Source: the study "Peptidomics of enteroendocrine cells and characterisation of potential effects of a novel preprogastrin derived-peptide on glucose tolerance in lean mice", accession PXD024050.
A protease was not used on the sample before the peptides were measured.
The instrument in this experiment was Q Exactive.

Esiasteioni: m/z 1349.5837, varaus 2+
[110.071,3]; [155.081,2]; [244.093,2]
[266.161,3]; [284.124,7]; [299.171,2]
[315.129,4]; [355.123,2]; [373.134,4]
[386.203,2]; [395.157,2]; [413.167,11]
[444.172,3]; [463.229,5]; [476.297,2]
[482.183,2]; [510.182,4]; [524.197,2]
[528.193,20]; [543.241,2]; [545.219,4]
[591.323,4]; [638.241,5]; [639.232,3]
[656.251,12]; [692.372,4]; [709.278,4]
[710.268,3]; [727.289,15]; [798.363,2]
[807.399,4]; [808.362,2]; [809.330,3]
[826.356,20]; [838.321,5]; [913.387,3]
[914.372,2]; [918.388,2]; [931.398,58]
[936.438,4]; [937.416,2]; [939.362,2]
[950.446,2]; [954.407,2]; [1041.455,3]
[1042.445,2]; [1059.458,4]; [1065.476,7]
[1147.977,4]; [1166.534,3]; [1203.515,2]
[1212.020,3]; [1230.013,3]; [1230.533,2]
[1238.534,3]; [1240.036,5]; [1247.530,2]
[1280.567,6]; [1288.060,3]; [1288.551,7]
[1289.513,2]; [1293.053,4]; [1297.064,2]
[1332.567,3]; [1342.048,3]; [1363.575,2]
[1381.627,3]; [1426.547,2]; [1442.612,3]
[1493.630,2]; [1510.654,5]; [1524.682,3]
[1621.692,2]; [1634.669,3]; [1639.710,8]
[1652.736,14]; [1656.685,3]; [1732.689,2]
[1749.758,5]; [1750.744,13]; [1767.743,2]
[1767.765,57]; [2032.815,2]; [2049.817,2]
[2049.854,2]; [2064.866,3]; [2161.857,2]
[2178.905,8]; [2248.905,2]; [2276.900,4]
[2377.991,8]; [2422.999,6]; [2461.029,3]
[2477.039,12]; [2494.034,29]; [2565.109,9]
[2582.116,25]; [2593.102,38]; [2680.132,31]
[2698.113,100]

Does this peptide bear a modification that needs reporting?
No, none to report.

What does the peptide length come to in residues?
24 residues.

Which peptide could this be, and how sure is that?
  DPIHKTDEETNTEEQPGEEDQAVS: near certain, 99%

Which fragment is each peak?
y9 (931.398) | y10 (1059.458) | b4 (463.229) | b5 (591.323) | b6 (692.372) | b7 (807.399) | b8 (936.438) | b9 (1065.476) | b10 (1166.534) | b11 (1280.567) | b12 (1381.627) | b13 (1510.654) | b14 (1639.710) | b15 (1767.765) | b20(2+) (1147.977) | b21 (2422.999) | b21(2+) (1212.020) | b22 (2494.034) | b22(2+) (1247.530) | b23 (2593.102) | b23(2+) (1297.064) | y4-18 (386.203) | y9-18 (913.387) | y9-17 (914.372) | y10-18 (1041.455) | y10-17 (1042.445) | y23-18 (2565.109) | b13-17 (1493.630) | b14-18 (1621.692) | b15-18 (1749.758) | b15-17 (1750.744) | b20-18 (2276.900) | b21-17(2+) (1203.515) | b22-17 (2477.039) | b22-18(2+) (1238.534) | b23-18(2+) (1288.060) | b23-17(2+) (1288.551) | int PG (155.081) | int DQ (244.093) | int HK (266.161) | int PGE (284.124) | int QAV (299.171) | int DQA (315.129) | int EDQ-18 (355.123) | int EDQ (373.134) | int PGEE (413.167) | int EDQA (444.172) | int PIHK (476.297) | int PGEED (528.193) | int PGEEDQ (656.251) | immonium H (110.071)

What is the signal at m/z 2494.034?
That peak, m/z 2494.034, is b22: the first 22 residues (DPIHKTDEETNTEEQPGEEDQA), charge 1+.